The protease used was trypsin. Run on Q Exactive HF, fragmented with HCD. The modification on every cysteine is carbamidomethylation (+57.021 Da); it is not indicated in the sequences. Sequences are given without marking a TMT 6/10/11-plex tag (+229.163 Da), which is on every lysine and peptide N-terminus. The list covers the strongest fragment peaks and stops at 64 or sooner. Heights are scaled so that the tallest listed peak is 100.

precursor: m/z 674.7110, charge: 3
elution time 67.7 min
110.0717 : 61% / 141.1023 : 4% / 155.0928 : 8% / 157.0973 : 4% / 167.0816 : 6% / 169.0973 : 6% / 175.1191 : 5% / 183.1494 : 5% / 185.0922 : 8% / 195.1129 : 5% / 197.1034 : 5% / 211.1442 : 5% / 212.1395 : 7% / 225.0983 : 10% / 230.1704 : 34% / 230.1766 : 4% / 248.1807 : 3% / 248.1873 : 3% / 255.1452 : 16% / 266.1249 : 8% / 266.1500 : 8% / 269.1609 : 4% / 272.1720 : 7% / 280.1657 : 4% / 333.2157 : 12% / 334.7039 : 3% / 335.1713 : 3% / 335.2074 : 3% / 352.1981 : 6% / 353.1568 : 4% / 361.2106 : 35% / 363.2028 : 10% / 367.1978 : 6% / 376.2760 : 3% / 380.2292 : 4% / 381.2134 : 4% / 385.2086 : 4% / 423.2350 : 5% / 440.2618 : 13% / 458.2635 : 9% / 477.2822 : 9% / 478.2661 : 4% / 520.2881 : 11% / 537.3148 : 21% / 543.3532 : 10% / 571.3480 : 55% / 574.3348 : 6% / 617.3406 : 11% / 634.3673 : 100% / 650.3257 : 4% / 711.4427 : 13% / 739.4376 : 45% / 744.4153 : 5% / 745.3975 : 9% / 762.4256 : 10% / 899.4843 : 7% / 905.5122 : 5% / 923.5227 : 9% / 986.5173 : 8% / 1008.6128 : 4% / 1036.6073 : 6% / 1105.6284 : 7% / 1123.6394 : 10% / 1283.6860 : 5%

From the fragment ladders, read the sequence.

Since the precursor at m/z 674.7110 has charge 3+, its neutral mass is 2021.111 Da.

The y series goes from the C-terminus, and its starting value is water plus a proton (19.018):
y1 175.1191: +156.1013 = R
y2 272.1720: +97.0529 = P
y4 440.2618: +168.0898 = a mass that would fit A + P
y5 537.3148: +97.0530 = P
y6 634.3673: +97.0525 = P
y7 762.4256: +128.0583 = Q
y8 899.4843: +137.0587 = H
y9 986.5173: +87.0330 = S
y 1283.6860: +297.1687 = an unassigned stretch
How far from the last y ion to MH+? 738.43 = an unassigned stretch

For the b series, read from the N-terminus and start from a proton (1.007):
b1 361.2106: +360.2033 = M with the terminal +229.16
b2 458.2635: +97.0529 = P
b3 571.3480: +113.0845 = L/I
b5 739.4376: +168.0896 = a mass that would fit A + P
b7 923.5227: +184.0851 = a mass that would fit P + S
b8 1036.6073: +113.0846 = L/I
b9 1123.6394: +87.0321 = S

Partial sequence: MPL{168.0896}{184.0851}LSHQPP{168.0898}PR. L is written for L/I.

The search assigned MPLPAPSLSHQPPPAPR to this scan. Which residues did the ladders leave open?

168.0896 = PA (calculated 168.090)
184.0851 = PS (calculated 184.085)
168.0898 = PA (calculated 168.090)
Peptide mass: 2021.108 Da (calculated).

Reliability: almost certain
Ions assigned:
- 110.0717: imm H
- 141.1023: int PA-CO
- 157.0973: int PS-CO
- 167.0816: int PS-H2O
- 169.0973: int PA
- 175.1191: y1+
- 183.1494: int PL-CO
- 185.0922: int PS
- 195.1129: int PP
- 197.1034: int SH-CO
- 211.1442: int PL
- 225.0983: int SH
- 230.1704: whole tag
- 255.1452: y2-NH3+
- 266.1249: int HQ
- 266.1500: int PAP
- 269.1609: y5++
- 272.1720: y2+
- 333.2157: a1+
- 353.1568: int SHQ
- 361.2106: b1+
- 363.2028: int PPPA
- 385.2086: int PSLS
- 423.2350: y4-NH3+
- 440.2618: y4+
- 458.2635: b2+
- 520.2881: y5-NH3+
- 537.3148: y5+
- 543.3532: a3+
- 571.3480: b3+
- 617.3406: y6-NH3+
- 634.3673: y6+
- 650.3257: int PSLSHQ
- 711.4427: a5+
- 739.4376: b5+
- 745.3975: y7-NH3+
- 762.4256: y7+
- 899.4843: y8+
- 905.5122: b7-H2O+
- 923.5227: b7+
- 986.5173: y9+
- 1008.6128: a8+
- 1036.6073: b8+
- 1105.6284: b9-H2O+
- 1123.6394: b9+
- 1283.6860: y12+